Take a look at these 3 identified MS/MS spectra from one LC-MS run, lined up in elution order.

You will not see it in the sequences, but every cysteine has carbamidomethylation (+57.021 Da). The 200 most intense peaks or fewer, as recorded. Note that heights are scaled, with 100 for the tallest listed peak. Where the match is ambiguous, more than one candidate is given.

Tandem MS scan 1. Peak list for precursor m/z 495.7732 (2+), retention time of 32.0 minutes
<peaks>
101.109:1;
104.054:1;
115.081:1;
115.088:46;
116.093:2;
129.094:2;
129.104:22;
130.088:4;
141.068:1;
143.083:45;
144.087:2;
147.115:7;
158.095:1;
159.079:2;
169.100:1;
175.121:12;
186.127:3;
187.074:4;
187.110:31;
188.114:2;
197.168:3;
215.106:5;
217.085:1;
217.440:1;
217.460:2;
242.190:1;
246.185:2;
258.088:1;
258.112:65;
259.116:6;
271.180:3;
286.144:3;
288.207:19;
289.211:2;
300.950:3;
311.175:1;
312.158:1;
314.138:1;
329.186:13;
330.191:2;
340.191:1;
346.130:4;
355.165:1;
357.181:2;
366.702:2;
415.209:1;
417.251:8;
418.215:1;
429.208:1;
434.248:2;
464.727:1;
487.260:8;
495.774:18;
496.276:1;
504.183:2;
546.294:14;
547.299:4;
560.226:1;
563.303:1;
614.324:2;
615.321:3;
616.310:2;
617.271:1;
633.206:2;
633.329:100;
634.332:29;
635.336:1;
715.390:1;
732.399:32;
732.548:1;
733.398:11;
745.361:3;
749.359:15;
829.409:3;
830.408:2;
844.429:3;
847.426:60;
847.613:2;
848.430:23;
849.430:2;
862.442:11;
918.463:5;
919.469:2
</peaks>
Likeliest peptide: KLDAEGMVK, probability 90%
Theoretical neutral mass: 989.5216 Da; Protein match: Enolase (eno, A0A2R7ZY60); Organism: Carnobacterium divergens
Fragment annotation: {"129.104": "y1-H2O", "495.774": "precursor++", "749.359": "y7", "862.442": "y8", "487.260": "precursor-NH3++", "147.115": "y1", "130.088": "y1-NH3", "745.361": "b7", "844.429": "b8", "246.185": "y2", "434.248": "y4", "616.310": "y6-H2O", "614.324": "b6", "496.276": "precursor++ M+1", "242.190": "b2", "101.109": "a1", "340.191": "b3-NH3", "104.054": "imm. M", "563.303": "y5"}
Probably mixed in: AADVSEEIR (2+), giving b2 143.083, y1 175.121, b3 258.112, y2 288.207, b4 357.181, y3 417.251, y4 546.294, y5 633.329, y6 732.399, y7 847.426, y8 918.463

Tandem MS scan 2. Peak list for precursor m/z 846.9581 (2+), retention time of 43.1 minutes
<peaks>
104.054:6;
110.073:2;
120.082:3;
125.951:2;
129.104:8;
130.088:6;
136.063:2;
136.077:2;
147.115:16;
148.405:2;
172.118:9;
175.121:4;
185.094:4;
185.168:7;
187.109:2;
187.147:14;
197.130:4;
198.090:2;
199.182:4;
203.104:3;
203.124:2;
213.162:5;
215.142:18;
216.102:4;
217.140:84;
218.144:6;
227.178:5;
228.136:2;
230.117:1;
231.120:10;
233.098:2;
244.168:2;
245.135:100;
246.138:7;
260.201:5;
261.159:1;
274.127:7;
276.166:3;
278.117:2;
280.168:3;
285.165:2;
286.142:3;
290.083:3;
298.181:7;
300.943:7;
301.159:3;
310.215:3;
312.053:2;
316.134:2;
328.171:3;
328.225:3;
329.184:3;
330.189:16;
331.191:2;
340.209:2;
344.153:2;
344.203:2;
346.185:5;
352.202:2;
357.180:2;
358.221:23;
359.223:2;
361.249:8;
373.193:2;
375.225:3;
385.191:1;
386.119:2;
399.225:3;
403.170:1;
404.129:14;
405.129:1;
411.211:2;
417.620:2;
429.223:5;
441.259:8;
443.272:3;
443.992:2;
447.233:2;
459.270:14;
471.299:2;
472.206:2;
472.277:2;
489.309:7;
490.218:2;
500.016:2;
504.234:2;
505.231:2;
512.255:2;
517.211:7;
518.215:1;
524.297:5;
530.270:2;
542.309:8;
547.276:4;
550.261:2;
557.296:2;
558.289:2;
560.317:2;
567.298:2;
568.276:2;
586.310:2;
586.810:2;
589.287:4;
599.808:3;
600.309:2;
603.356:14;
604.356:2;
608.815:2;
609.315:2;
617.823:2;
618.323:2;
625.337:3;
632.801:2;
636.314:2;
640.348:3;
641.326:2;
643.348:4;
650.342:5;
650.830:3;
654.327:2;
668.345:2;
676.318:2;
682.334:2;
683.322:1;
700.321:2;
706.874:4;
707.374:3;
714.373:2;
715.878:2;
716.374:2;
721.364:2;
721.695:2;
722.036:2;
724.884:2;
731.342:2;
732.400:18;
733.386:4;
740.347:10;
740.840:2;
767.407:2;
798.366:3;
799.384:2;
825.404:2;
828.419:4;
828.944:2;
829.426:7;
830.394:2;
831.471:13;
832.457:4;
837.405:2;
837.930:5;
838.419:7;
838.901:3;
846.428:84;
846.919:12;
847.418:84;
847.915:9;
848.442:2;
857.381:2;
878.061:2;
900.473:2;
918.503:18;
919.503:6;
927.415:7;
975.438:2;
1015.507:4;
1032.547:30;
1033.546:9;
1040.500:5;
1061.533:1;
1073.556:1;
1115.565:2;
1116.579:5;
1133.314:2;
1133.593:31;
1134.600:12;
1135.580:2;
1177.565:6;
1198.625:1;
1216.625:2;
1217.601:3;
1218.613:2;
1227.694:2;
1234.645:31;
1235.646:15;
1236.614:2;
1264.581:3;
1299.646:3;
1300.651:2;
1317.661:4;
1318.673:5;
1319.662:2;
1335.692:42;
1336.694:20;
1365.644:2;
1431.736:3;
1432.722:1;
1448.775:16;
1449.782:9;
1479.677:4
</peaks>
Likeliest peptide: MIITTTNSVENQTIK, probability 99%
Theoretical neutral mass: 1691.8764 Da; Protein match: UPF0145 protein CKN69_01580 (CKN69_01580, A0A5F0N562); Organism: Carnobacterium divergens
Fragment annotation: {"245.135": "b2", "217.140": "a2", "1335.692": "y12", "1234.645": "y11", "1133.593": "y10", "1032.547": "y9", "358.221": "b3", "1336.694": "y12 M+1", "732.400": "y6", "918.503": "y8", "215.142": "internal-IT", "1448.775": "y13", "147.115": "y1", "1235.646": "y11 M+1", "603.356": "y5", "187.147": "internal-IT-CO", "459.270": "b4", "831.471": "y7", "1134.600": "y10 M+1", "1449.782": "y13 M+1", "1033.546": "y9 M+1", "129.104": "y1-H2O", "542.309": "b5-H2O", "441.259": "b4-H2O", "361.249": "y3", "246.138": "b2 M+1", "489.309": "y4", "130.088": "y1-NH3", "919.503": "y8 M+1", "218.144": "a2 M+1", "104.054": "imm. M", "1116.579": "y10-NH3", "1318.673": "y12-NH3", "227.178": "internal-II", "260.201": "y2", "216.102": "internal-TN", "185.094": "internal-TT-H2O", "199.182": "internal-II-CO", "197.130": "internal-IT-H2O", "328.225": "internal-IIT", "203.104": "internal-TT", "310.215": "internal-IIT-H2O", "716.374": "y13-NH3++", "608.815": "y11-H2O++", "617.823": "y11++", "609.315": "y11-H2O++ M+1", "604.356": "y5 M+1", "567.298": "y10++", "1216.625": "y11-H2O", "187.109": "internal-SV", "340.209": "b3-H2O", "359.223": "b3 M+1", "618.323": "y11++ M+1", "560.317": "b5", "668.345": "y12++", "471.299": "y4-H2O", "198.090": "internal-TN-H2O", "230.117": "internal-QT"}

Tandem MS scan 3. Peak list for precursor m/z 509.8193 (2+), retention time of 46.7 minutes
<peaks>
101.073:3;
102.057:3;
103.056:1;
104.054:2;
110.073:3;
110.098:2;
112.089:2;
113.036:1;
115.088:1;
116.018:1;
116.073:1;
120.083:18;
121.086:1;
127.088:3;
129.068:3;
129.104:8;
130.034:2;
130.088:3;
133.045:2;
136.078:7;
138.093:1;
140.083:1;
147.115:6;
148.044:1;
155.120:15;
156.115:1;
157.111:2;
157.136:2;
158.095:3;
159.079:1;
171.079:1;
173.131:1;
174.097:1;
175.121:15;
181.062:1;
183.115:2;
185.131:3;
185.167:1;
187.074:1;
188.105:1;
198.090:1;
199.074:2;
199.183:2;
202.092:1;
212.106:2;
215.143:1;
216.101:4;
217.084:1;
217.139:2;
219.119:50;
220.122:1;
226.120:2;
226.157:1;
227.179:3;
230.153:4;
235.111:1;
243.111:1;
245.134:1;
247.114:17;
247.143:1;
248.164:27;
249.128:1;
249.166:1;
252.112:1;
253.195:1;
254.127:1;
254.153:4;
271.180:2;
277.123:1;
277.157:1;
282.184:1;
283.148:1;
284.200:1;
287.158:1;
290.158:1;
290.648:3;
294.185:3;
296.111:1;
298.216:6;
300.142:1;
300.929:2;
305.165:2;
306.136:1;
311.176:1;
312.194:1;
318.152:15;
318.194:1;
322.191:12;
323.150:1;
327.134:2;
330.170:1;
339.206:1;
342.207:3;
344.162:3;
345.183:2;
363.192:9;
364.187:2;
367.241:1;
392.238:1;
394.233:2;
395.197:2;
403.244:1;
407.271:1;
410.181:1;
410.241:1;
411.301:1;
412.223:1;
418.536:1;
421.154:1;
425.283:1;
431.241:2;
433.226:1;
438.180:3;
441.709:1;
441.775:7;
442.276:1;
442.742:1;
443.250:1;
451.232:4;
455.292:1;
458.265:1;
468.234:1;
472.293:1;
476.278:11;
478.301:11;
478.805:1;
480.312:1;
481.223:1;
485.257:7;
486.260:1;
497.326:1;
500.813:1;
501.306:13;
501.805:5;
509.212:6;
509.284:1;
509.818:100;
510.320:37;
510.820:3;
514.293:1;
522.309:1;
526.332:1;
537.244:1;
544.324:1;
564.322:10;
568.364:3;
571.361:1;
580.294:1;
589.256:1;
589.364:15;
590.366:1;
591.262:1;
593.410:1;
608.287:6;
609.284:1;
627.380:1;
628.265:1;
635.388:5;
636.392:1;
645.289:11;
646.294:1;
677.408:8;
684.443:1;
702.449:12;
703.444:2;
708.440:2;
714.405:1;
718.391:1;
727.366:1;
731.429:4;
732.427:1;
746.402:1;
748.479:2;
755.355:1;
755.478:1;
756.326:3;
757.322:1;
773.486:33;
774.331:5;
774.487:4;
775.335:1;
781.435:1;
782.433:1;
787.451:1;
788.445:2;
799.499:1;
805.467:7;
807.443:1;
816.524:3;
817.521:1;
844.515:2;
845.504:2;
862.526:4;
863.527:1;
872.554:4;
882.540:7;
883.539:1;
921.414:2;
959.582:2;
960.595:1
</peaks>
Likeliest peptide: RNLLAYLR, probability 90%
Theoretical neutral mass: 1017.6083 Da; Protein match: Small ribosomal subunit protein uS15 (rpsO, A0A2R8A0S9); Organism: Carnobacterium divergens
Fragment annotation: {"509.818": "precursor++", "510.320": "precursor++ M+1", "175.121": "y1", "501.306": "precursor-NH3++", "136.078": "imm. Y", "501.805": "precursor-NH3++ M+1", "731.429": "b6", "862.526": "y7", "568.364": "b5", "158.095": "y1-NH3", "816.524": "a7", "510.820": "precursor++ M+2", "157.111": "y1-H2O", "844.515": "b7", "112.089": "imm. R-NH3", "748.479": "y6", "271.180": "y2-NH3", "845.504": "y7-NH3", "732.427": "b6 M+1", "817.521": "a7 M+1", "522.309": "y4", "863.527": "y7 M+1", "500.813": "precursor-H2O++", "714.405": "b6-NH3", "254.127": "b2-NH3", "497.326": "b4"}
Probably mixed in: M[Oxidation]VAILLDTK (2+), giving y1 147.115, b2 247.114, y2 248.164, b3 318.152, y3 363.192, b4 431.241, y4 476.278, b5 544.324, y5 589.364, y6 702.449, y7 773.486, y8 872.554

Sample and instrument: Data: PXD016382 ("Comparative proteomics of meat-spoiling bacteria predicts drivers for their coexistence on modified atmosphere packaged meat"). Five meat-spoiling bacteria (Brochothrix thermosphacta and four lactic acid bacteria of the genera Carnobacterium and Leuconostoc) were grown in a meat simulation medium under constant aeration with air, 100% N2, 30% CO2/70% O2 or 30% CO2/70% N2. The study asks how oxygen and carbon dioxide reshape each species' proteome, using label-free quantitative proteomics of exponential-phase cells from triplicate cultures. Conditions of this sample: material: bacterial cells; medium: meat simulation medium; time: exponential growth phase. Enzyme: trypsin. Instrument and fragmentation method: Q Exactive HF-X, HCD.